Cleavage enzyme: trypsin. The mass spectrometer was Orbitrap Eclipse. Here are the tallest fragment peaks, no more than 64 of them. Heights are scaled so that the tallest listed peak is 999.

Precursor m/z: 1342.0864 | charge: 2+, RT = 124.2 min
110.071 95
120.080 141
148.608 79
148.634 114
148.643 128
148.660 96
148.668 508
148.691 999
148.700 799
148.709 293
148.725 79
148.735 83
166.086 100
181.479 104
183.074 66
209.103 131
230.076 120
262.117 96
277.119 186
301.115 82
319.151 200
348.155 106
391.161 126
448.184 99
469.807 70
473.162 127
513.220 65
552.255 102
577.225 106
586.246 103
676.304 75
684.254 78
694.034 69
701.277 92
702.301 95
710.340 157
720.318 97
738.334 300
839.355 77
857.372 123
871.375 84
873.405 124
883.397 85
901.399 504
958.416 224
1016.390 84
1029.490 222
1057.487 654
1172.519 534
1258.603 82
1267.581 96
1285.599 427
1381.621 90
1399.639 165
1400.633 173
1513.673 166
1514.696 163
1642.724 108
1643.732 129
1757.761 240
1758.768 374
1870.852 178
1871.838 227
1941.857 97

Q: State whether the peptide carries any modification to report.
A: No, nothing to report.

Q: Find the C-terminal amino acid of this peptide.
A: Phenylalanine, F.

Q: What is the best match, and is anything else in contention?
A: HAQGGTWYGVDINNEDIADNFEAF (near certain)

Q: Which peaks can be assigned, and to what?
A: 110.07 [imm H] | 120.08 [imm F] | 166.09 [y1] | 209.10 [b2] | 230.08 [int DN] | 262.12 [int NF] | 277.12 [int FE] | 301.12 [int ADN] | 319.15 [b3-H2O] | 348.16 [y3-H2O] | 391.16 [int NFE] | 448.18 [int ADNF] | 473.16 [int NNED] | 552.26 [b6] | 710.34 [a7] | 720.32 [b7-H2O] | 738.33 [b7] | 873.41 [a8] | 883.40 [b8-H2O] | 901.40 [b8] | 958.42 [b9] | 1029.49 [a10] | 1057.49 [b10] | 1172.52 [b11] | 1267.58 [b12-H2O] | 1285.60 [b12] | 1381.62 [b13-H2O] | 1399.64 [b13] | 1400.63 [b13 13C] | 1513.67 [b14] | 1642.72 [b15] | 1643.73 [b15 13C] | 1757.76 [b16] | 1758.77 [b16 13C] | 1870.85 [b17] | 1941.86 [b18]